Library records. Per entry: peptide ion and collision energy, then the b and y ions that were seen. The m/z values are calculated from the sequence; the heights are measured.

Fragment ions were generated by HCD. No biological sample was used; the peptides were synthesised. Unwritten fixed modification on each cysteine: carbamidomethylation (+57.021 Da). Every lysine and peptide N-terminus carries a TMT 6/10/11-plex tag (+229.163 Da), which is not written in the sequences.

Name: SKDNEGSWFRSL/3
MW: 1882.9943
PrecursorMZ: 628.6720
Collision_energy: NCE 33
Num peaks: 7
395.247 100 b(3)^2
516.790 30 b(5)^2
588.817 20 b(7)^2
681.856 20 b(8)^2
755.391 10 b(9)^2
852.436 10 y(7)
1095.522 20 y(9)

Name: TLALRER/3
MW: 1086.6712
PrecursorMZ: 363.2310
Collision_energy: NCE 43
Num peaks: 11
175.119 81 y(1)
230.635 2 y(3)^2
304.162 25 y(2)
322.696 11 y(5)^2
331.218 100 b(1)
379.238 10 y(6)^2
392.766 2 b(5)^2
444.302 69 b(2)
460.263 2 y(3)
515.339 31 b(3)
644.384 5 y(5)

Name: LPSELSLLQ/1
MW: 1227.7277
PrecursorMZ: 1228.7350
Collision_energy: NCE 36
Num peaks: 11
147.076 4 y(1)
260.160 5 y(2)
343.254 100 b(1)
440.307 6 b(2)
527.339 13 b(3)
656.382 70 b(4)
769.466 38 b(5)
856.498 65 b(6)
886.488 2 y(8)
969.582 21 b(7)
1082.666 8 b(8)

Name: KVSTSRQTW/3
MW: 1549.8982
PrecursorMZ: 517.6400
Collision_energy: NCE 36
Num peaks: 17
205.097 71 y(1)
294.218 58 b(1)^2
306.145 46 y(2)
343.752 37 b(2)^2
387.268 27 b(3)^2
437.792 46 b(4)^2
481.308 63 b(5)^2
559.358 100 b(6)^2
587.428 12 b(1)
590.305 8 y(4)
673.911 8 b(8)^2
677.337 19 y(5)
773.529 6 b(3)
778.384 42 y(6)
865.416 65 y(7)
961.608 8 b(5)
964.485 67 y(8)

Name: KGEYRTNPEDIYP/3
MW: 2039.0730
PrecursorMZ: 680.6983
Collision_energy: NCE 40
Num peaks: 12
116.071 44 y(1)
279.134 11 y(2)
294.218 1 b(1)^2
387.250 2 b(3)^2
468.781 1 b(4)^2
546.832 2 b(5)^2
587.428 2 b(1)
654.377 4 b(7)^2
767.425 7 b(9)^2
773.492 5 b(3)
824.938 100 b(10)^2
881.480 5 b(11)^2

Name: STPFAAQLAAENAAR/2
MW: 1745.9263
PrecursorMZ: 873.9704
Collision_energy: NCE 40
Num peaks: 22
175.119 60 y(1)
246.156 8 y(2)
317.202 100 b(1)
418.250 58 b(2)
431.236 41 y(4)
560.279 6 y(5)
631.316 9 y(6)
662.371 20 b(4)
702.353 12 y(7)
733.408 26 b(5)
804.445 16 b(6)
815.437 9 y(8)
932.504 16 b(7)
943.496 7 y(9)
1014.533 12 y(10)
1045.588 4 b(8)
1085.570 10 y(11)
1116.625 3 b(9)
1187.662 1 b(10)
1232.638 4 y(12)
1329.691 16 y(13)
1430.739 1 y(14)

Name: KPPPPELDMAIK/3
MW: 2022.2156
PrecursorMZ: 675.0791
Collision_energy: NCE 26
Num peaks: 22
294.218 14 b(1)^2
342.744 5 b(2)^2
376.276 38 y(1)
391.270 5 b(3)^2
489.360 33 y(2)
552.845 29 b(6)^2
560.397 33 y(3)
587.428 67 b(1)
609.387 24 b(7)^2
621.852 14 y(9)^2
666.900 90 b(8)^2
670.378 14 y(10)^2
691.437 24 y(4)
718.905 100 y(11)^2
732.420 33 b(9)^2
767.939 48 b(10)^2
806.464 24 y(5)
824.481 10 b(11)^2
919.548 10 y(6)
1145.644 19 y(8)
1242.697 10 y(9)
1436.802 5 y(11)

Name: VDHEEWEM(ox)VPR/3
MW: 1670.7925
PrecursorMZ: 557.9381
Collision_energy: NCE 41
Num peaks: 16
175.119 10 y(1)
272.172 21 y(2)
291.166 41 b(3)^2
329.239 9 b(1)
355.687 27 b(4)^2
371.240 7 y(3)
420.208 17 b(5)^2
444.266 100 b(2)
513.248 3 b(6)^2
518.276 4 y(4)
577.769 3 b(7)^2
581.324 27 b(3)
647.318 4 y(5)
710.367 6 b(4)
833.397 2 y(6)
839.410 6 b(5)

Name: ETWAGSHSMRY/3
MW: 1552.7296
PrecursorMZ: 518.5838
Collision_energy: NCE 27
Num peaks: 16
182.081 25 y(1)
347.160 54 y(5)^2
390.677 19 y(6)^2
419.187 41 y(7)^2
454.706 12 y(8)^2
460.260 55 b(2)
469.223 22 y(3)
499.748 22 b(7)^2
556.255 100 y(4)
646.340 56 b(3)
693.314 78 y(5)
717.377 40 b(4)
774.398 61 b(5)
780.346 28 y(6)
837.367 62 y(7)
861.430 68 b(6)

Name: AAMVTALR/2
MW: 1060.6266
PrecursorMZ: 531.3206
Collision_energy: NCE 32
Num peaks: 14
175.119 100 y(1)
288.203 4 y(2)
301.207 20 b(1)
359.240 4 y(3)
372.244 14 b(2)
460.288 6 y(4)
503.285 30 b(3)
559.356 11 y(5)
602.353 35 b(4)
690.397 13 y(6)
703.401 40 b(5)
761.434 33 y(7)
774.438 76 b(6)
887.522 42 b(7)

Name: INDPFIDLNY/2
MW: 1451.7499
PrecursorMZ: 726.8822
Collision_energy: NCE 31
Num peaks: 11
182.081 6 y(1)
296.124 14 y(2)
343.254 5 b(1)
457.297 5 b(2)
572.324 71 b(3)
669.377 29 b(4)
816.445 100 b(5)
929.529 26 b(6)
1044.556 89 b(7)
1157.640 12 b(8)
1271.683 3 b(9)

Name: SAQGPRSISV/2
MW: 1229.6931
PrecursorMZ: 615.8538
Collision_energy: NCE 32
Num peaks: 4
205.118 100 y(2)
413.740 100 b(6)^2
516.298 100 b(3)
557.314 100 b(9)^2

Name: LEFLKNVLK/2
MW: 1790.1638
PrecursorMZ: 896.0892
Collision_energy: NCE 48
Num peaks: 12
343.254 43 b(1)
376.276 37 y(1)
472.297 100 b(2)
489.360 17 y(2)
545.357 5 b(5)^2
588.428 5 y(3)
602.379 7 b(6)^2
619.365 53 b(3)
702.471 10 y(4)
732.449 23 b(4)
1089.707 7 b(5)
1203.750 11 b(6)

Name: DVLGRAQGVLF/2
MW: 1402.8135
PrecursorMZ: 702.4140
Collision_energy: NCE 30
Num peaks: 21
166.086 7 y(1)
279.170 22 y(2)
345.197 35 b(1)
385.740 13 b(5)^2
421.258 5 b(6)^2
444.266 14 b(2)
485.288 12 b(7)^2
513.798 13 b(8)^2
557.350 13 b(3)
563.333 64 b(9)^2
614.371 3 b(4)
619.875 100 b(10)^2
770.472 2 b(5)
790.457 2 y(7)
841.509 1 b(6)
847.478 8 y(8)
960.562 9 y(9)
969.568 1 b(7)
1026.589 1 b(8)
1059.631 15 y(10)
1125.658 6 b(9)